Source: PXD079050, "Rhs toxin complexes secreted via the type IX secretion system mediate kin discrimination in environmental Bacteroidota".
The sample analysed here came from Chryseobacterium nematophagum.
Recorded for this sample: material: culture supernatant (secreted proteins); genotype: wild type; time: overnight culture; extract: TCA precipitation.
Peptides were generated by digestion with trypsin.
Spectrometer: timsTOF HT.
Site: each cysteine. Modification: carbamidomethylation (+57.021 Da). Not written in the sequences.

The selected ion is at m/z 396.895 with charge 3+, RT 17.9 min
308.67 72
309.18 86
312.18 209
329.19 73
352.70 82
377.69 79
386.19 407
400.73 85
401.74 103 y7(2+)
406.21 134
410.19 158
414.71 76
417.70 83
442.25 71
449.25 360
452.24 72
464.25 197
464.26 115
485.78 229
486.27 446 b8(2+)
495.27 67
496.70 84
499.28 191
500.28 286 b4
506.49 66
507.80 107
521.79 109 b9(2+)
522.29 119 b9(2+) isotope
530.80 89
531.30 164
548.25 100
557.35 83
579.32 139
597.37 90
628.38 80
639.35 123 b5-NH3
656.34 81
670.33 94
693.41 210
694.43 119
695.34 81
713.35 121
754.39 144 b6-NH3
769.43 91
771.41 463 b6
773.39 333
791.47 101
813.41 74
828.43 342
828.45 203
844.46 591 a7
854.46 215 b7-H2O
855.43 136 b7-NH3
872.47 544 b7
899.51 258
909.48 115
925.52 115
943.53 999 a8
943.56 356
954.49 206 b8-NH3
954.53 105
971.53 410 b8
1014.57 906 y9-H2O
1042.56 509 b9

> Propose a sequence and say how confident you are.
1. RTEIRDTVAK - 90%

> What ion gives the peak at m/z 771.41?
The peak at m/z 771.41 belongs to b6, i.e. the first 6 residues (RTEIRD), charge 1+.

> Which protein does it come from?
Acetyl-coenzyme A carboxylase carboxyl transferase subunit beta (accD, A0A3M7LE86), residues 266 to 275.

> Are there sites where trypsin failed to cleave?
2, namely after R1 and R5.

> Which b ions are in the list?
b4, b6, b7, b8 and b9.